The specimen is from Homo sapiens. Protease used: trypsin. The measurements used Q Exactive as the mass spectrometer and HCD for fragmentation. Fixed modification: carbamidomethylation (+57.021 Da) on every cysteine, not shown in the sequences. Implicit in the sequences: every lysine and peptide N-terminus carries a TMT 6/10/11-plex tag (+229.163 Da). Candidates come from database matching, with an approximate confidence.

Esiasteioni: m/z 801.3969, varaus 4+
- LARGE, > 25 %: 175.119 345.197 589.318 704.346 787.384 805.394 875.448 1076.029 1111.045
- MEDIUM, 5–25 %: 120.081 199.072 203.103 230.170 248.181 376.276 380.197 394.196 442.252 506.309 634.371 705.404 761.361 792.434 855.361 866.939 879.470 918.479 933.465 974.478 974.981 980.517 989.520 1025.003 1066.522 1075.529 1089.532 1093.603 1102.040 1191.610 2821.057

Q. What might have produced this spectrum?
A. DPFDTLATM(+15.99)TDQQREDITSSAQFALR - confident, 99%

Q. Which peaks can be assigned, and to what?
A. {"imm. F": 120.081, "y1": 175.119, "tag ion": 230.170, "b1": 345.197, "b2": 442.252, "y4": 506.309, "b3": 589.318, "y5": 634.371, "b4": 704.346, "y6": 705.404, "b5-H2O": 787.384, "y7": 792.434, "b5": 805.394, "y15-NH3++": 866.939, "y15++": 875.448, "y8": 879.470, "b6": 918.479, "y17-H2O++": 974.478, "y17-NH3++": 974.981, "y9": 980.517, "b7": 989.520, "y10": 1093.603, "y11-NH3": 1191.610}